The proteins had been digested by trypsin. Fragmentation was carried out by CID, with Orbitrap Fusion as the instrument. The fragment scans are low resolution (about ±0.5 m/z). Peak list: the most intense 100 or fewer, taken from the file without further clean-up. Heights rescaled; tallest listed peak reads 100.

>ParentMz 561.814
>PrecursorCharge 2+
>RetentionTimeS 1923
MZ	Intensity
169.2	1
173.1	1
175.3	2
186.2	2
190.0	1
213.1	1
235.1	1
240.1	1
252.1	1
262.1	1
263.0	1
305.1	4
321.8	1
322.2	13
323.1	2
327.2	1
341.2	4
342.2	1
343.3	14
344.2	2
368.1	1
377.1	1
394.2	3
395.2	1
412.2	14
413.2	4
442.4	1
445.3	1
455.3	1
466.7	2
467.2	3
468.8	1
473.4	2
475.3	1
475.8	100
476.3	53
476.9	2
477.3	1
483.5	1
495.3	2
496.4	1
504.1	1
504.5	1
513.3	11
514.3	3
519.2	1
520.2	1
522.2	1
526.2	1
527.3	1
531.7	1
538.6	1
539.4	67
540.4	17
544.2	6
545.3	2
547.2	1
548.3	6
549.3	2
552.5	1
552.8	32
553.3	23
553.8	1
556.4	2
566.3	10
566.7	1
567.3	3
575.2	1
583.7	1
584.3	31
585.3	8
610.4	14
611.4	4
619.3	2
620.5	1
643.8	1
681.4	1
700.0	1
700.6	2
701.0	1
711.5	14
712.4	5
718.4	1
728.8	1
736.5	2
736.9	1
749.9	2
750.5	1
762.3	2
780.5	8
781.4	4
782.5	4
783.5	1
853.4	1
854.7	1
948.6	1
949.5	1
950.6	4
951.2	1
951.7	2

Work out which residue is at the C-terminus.
R = arginine.

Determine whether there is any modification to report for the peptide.
Nope.

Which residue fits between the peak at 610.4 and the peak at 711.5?
Subtraction gives 101.1, which matches the residue mass of threonine (T) (101.0).

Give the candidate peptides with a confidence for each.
{"ATPAATAPVPAR": 0.99}

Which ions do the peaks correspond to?
175.3  y1
341.2  b4
343.3  y3
394.2  b5-H2O
395.2  b5-H2O isotope
412.2  b5
413.2  b5 isotope
475.8  y10^2
495.3  b6-H2O
496.4  b6-H2O isotope
513.3  b6
514.3  b6 isotope
539.4  y5
540.4  y5 isotope
552.8  parent-H2O^2
566.3  b7-H2O
584.3  b7
585.3  b7 isotope
610.4  y6
611.4  y6 isotope
711.5  y7
712.4  y7 isotope
780.5  b9
781.4  b9 isotope
782.5  y8
783.5  y8 isotope
950.6  y10

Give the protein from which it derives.
CRC domain-containing protein (AB1Y20_020690, A0AB34JU68), residues 799 to 810.